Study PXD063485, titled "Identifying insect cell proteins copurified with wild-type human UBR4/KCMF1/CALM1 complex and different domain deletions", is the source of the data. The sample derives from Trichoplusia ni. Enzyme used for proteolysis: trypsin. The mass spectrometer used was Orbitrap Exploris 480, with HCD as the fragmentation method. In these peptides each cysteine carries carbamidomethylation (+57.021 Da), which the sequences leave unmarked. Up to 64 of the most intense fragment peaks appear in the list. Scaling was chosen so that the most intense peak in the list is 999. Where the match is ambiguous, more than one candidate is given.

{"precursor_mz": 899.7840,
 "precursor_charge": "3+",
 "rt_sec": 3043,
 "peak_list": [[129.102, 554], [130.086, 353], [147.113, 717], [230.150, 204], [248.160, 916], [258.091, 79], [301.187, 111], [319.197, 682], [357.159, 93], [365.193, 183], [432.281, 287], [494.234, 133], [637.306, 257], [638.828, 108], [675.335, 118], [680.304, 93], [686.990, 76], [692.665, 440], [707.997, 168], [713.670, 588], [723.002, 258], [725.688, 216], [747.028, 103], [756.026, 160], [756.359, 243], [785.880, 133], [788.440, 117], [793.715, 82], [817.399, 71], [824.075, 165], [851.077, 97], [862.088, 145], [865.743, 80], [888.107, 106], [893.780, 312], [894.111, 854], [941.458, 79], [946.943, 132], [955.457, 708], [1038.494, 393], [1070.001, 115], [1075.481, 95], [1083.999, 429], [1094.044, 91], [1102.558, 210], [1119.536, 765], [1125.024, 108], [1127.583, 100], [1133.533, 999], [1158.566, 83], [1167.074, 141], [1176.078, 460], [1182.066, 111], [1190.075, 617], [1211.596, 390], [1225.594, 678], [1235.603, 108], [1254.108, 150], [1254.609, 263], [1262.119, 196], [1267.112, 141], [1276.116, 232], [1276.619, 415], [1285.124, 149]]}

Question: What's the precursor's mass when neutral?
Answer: It comes to 2696.330 Da, via (m/z − 1.00728) × 3.

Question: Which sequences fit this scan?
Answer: INHEGEVNRARYMPQNPCVIATK [very high]

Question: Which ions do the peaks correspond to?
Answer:
m/z 147.113: y1
m/z 248.160: y2
m/z 319.197: y3
m/z 432.281: y4
m/z 788.440: y7
m/z 1127.583: y10
m/z 1102.558: y19++
m/z 1167.074: y20++
m/z 1235.603: y21++
m/z 824.075: y21+++
m/z 862.088: y22+++
m/z 365.193: b3
m/z 494.234: b4
m/z 680.304: b6
m/z 638.828: b11++
m/z 785.880: b13++
m/z 955.457: b16++
m/z 1083.999: b18++
m/z 1133.533: b19++
m/z 1190.075: b20++
m/z 1225.594: b21++
m/z 1276.116: b22++
m/z 129.102: y1-H2O
m/z 130.086: y1-NH3
m/z 230.150: y2-H2O
m/z 301.187: y3-H2O
m/z 1094.044: y19-NH3++
m/z 1158.566: y20-NH3++
m/z 946.943: b16-NH3++
m/z 1075.481: b18-NH3++
m/z 1125.024: b19-NH3++
m/z 1267.112: b22-H2O++
m/z 893.780: prec-H2O+++
m/z 894.111: prec-NH3+++
m/z 258.091: int. PC
m/z 357.159: int. MPQ
m/z 1276.619: b22++ M+1